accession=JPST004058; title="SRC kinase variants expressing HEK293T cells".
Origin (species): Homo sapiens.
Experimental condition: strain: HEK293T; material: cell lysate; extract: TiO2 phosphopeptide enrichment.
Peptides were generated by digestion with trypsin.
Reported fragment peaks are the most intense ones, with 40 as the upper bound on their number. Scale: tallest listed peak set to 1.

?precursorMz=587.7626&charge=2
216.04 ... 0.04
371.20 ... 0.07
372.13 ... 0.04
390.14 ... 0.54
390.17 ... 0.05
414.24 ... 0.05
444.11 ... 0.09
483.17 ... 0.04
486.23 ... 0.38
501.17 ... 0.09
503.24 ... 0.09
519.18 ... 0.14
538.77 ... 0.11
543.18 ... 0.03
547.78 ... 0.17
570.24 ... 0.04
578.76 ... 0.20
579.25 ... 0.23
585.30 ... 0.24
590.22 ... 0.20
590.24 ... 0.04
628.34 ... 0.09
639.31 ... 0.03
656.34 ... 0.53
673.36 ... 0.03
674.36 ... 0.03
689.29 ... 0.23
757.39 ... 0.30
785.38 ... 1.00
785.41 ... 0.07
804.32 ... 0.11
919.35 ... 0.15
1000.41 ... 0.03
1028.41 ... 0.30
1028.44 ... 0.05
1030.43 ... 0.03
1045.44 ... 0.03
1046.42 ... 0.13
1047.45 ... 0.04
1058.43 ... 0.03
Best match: VRDDVAEY[+79.9663]K [99%]
Mods: phosphorylation on Y8; Error: +3.3 ppm; Explained intensity: 86%; Cleavages seen: 7 of 8; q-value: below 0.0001; Order not fixed by the main ion series: V1-R2
Assignments: 216.04 Imm-Y(ph), 371.20 b(3), 372.13 y(2)-H2O, 390.14 y(2), 444.11 int(AEY[+79.9663]), 486.23 b(4), 501.17 y(3)-H2O, 519.18 y(3), 538.77 prec-H3PO4(2+), 543.18 int(VAEY[+79.9663]), 578.76 prec-H2O(2+), 579.25 prec-NH3(2+), 585.30 b(5), 590.22 y(4), 628.34 a(6), 639.31 b(6)-NH3, 656.34 b(6), 689.29 y(5), 757.39 a(7), 785.38 b(7), 804.32 y(6), 919.35 y(7), 1000.41 a(8), 1028.41 b(8), 1058.43 y(8)-NH3